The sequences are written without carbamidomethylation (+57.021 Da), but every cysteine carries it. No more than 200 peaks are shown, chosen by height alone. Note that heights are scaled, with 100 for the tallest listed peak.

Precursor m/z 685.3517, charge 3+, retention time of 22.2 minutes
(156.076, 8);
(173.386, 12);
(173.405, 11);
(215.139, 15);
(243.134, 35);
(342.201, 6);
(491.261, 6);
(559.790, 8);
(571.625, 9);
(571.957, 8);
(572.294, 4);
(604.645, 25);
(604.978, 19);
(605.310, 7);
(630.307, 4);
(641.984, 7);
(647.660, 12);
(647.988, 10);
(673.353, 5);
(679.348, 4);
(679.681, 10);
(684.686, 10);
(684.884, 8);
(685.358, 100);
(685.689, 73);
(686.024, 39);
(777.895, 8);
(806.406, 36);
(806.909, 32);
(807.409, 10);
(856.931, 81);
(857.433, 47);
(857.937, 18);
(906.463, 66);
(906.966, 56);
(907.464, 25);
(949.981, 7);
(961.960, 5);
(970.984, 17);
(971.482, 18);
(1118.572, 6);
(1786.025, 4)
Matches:
* IEVTGGEHLHVRPVSEGTH (fairly confident)
Mods: none; Formula: C88H140N28O29; Explained intensity: 91%; Bonds covered: 8 of 18; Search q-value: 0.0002; Source protein: Ribonuclease D (rnd, A0A0D8FRB8); Location: 408-426; Observed mass: 2053.033 Da
Peak assignments: y1+ = 156.076, y9++ = 491.261, y10+ = 1118.572, y10++ = 559.790, y14++ = 777.895, y15++ = 806.406, y16++ = 856.931, y16+++ = 571.625, y17++ = 906.463, y17+++ = 604.645, y18++ = 970.984, y18+++ = 647.660, b2+ = 243.134, b3+ = 342.201, a2+ = 215.139, precursor-H2O+++ = 679.348, precursor-NH3+++ = 679.681, precursor+++ = 685.358, y16+++ isotope = 571.957, y16+++ 2nd isotope = 572.294, y17+++ isotope = 604.978, y17+++ 2nd isotope = 605.310, precursor+++ isotope = 685.689, precursor+++ 2nd isotope = 686.024, y15++ isotope = 806.909, y15++ 2nd isotope = 807.409, y16++ isotope = 857.433, y16++ 2nd isotope = 857.937, y17++ isotope = 906.966, y17++ 2nd isotope = 907.464, y18++ isotope = 971.482

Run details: organism=Ferrimicrobium acidiphilum DSM 19497. Experimental condition: run type: fraction series; strain: DSM 19497; material: cells; fraction: basic reverse phase fraction 07. Enzymatic digestion was performed using trypsin. Data were collected with HCD fragmentation on Orbitrap Fusion.